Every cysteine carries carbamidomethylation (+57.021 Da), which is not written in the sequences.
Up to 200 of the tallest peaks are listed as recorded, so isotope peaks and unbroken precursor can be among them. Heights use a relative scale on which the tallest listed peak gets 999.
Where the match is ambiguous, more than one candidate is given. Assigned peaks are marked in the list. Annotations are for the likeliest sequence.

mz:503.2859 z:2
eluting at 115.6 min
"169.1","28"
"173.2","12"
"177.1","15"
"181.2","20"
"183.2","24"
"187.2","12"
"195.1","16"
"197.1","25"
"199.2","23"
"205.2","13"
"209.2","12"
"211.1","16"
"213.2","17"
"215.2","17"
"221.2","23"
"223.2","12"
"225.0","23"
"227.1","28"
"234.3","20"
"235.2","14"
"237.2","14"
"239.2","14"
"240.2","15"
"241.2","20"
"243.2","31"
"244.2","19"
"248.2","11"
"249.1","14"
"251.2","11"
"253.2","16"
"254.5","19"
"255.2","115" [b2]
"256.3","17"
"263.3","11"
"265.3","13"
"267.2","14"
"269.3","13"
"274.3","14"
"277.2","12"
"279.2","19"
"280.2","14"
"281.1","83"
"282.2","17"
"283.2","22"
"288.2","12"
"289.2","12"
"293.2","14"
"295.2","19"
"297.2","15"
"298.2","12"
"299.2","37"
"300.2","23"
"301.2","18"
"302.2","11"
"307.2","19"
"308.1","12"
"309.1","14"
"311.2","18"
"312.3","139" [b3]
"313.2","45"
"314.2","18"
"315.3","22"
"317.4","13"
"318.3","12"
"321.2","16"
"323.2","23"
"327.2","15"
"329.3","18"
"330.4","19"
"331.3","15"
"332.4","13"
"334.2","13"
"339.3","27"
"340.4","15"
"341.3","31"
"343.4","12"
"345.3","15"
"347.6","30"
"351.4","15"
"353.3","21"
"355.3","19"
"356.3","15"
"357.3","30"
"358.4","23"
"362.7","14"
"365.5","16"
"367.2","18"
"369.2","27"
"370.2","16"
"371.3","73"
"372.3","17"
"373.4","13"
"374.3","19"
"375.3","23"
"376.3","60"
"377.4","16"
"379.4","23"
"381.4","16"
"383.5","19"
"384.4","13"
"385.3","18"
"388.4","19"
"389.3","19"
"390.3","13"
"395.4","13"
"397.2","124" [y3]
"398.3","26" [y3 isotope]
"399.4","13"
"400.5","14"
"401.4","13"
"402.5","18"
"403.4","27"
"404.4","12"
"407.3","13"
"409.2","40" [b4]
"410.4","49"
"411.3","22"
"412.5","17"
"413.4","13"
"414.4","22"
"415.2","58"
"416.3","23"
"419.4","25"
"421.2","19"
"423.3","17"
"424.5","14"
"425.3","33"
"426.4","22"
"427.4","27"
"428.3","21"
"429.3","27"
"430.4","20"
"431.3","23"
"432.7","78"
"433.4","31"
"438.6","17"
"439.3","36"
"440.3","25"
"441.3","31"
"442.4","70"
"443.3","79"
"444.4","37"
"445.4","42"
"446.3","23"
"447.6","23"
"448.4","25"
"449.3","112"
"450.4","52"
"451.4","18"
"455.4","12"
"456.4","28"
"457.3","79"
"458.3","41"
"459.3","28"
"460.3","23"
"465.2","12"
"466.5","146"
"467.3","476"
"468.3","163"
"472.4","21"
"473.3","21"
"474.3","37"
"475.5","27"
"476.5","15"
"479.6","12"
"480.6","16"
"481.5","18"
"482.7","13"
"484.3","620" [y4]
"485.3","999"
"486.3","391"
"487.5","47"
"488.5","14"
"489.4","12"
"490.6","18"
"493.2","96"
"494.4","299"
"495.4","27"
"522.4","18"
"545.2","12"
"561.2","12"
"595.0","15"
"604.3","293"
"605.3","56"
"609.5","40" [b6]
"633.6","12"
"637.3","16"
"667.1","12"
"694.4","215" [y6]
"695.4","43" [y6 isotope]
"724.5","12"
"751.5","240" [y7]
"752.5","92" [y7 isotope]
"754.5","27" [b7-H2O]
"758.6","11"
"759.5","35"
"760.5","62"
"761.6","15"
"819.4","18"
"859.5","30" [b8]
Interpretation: (fo)-ILGPLSYSK [0.90]
Calculated monoisotopic mass: 1004.5542 Da
Species: Homo sapiens
Order not fixed by the main ion series: I1-L2, Y7-S8

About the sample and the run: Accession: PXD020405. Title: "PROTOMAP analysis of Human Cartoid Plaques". Material from Homo sapiens was analysed. Experimental condition: material: carotid atherosclerotic plaque tissue; clinical group: carotid atherosclerosis; method: SDS-PAGE in-gel tryptic digest, label-free LC-MS/MS; fraction: gel band 1. The sample was digested using trypsin. Fragmented using CID. Fragments were measured at unit resolution, so match them within 0.5 m/z.